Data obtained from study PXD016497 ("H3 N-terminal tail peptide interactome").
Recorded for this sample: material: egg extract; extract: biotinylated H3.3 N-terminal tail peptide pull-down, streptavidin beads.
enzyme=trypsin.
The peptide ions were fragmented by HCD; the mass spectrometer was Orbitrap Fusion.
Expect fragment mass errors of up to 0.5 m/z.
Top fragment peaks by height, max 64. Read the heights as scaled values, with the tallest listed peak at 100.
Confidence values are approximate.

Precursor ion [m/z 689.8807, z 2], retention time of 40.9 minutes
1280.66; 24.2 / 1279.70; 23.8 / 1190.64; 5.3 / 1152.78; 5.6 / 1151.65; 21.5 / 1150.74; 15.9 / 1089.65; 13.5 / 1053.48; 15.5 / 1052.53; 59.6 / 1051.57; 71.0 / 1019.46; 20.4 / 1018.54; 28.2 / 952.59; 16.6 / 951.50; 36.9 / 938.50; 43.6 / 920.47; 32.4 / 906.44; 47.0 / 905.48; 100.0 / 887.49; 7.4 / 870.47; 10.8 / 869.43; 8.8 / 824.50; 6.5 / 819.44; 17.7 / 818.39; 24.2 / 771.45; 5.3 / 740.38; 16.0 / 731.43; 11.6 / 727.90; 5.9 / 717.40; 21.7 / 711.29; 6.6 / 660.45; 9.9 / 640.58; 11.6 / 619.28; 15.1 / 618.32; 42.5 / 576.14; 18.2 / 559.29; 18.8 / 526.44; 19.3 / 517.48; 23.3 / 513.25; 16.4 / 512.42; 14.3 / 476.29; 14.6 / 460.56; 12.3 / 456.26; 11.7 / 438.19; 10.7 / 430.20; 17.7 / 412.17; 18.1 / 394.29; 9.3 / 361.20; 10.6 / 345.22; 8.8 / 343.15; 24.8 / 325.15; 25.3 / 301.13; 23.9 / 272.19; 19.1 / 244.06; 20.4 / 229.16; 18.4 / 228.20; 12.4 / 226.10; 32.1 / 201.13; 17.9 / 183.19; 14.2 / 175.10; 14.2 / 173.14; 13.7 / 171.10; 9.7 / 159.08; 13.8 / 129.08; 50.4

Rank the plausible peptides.
TSTALSTVGTAITR
Match confidence: almost certain, 99%

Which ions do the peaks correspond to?
y1 = 175.10 | y6 = 618.32 | y7 = 717.40 | y9 = 905.48 | y10 = 1018.54 | y11 = 1089.65 | y12 = 1190.64 | b4 = 361.20 | y9-H2O = 887.49 | b2-H2O = 171.10 | b3-H2O = 272.19 | b4-H2O = 343.15 | b5-H2O = 456.26 | b9 or y8 = 818.39 | y6 isotope = 619.28 | y9 isotope = 906.44 | y10 isotope = 1019.46

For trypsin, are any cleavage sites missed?
None.

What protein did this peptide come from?
Tumor protein D52-like 2 L homeolog isoform X1 (tpd52l2.L, A0A8J0TRG9), residues 147 to 160 (not unique: other genes encoding it, 1).